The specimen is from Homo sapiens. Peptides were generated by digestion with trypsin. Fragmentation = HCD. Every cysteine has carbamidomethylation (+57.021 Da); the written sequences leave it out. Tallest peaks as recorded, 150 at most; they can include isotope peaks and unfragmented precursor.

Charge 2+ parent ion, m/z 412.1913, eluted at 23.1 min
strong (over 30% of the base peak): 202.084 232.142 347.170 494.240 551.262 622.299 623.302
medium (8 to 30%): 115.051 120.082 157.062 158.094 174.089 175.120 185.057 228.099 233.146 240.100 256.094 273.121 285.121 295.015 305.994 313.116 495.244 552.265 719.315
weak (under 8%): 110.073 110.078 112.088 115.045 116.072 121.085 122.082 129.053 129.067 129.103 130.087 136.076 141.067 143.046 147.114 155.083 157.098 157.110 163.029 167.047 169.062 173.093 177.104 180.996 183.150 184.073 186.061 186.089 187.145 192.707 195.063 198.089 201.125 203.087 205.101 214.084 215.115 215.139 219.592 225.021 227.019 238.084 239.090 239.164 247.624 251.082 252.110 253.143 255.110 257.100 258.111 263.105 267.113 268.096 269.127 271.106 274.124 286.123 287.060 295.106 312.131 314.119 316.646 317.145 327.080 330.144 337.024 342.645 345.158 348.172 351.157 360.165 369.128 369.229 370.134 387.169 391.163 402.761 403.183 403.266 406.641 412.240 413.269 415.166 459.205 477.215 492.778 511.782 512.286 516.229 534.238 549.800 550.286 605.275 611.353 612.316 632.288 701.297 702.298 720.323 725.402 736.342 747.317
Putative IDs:
1. SNAGFDGR, confident, 99%
Mods: none
Calculated mass: 822.3620 Da
Cleavages seen: 7 of 7
Measured neutral mass: 822.368 Da
Order taken from the database: none
Assigned peaks: y1 (175.120), y2 (232.142), y3 (347.170), y4 (494.240), y4²⁺ (247.624), y5 (551.262), y6 (622.299), y7 (736.342), b2 (202.084), b3 (273.121), b4 (330.144), b5 (477.215), y1-H2O (157.110), y1-NH3 (158.094), y2-NH3 (215.115), y5-NH3 (534.238), y6-NH3 (605.275), y7-NH3 (719.315), y7-NH3²⁺ (360.165), b2-H2O (184.073), b2-NH3 (185.057), b3-H2O (255.110), b3-NH3 (256.094), b4-H2O (312.131), b4-NH3 (313.116), b5-H2O (459.205), a2 (174.089), parent-H2O²⁺ (403.183), internal AG (129.067), internal GF-CO (177.104), internal NA (186.089), internal GF (205.101), internal FD (263.105), internal AGFD (391.163), imm. R-NH3 (112.088), imm. F (120.082), imm. F M+1 (121.085), b2-NH3 M+1 (186.061), b2 M+1 (203.087), y2 M+1 (233.146), b3-NH3 M+1 (257.100), b3 M+1 (274.124), b4-NH3 M+1 (314.119), y3 M+1 (348.172), y4 M+1 (495.244), y5 M+1 (552.265), y6 M+1 (623.302), y7-NH3 M+1 (720.323)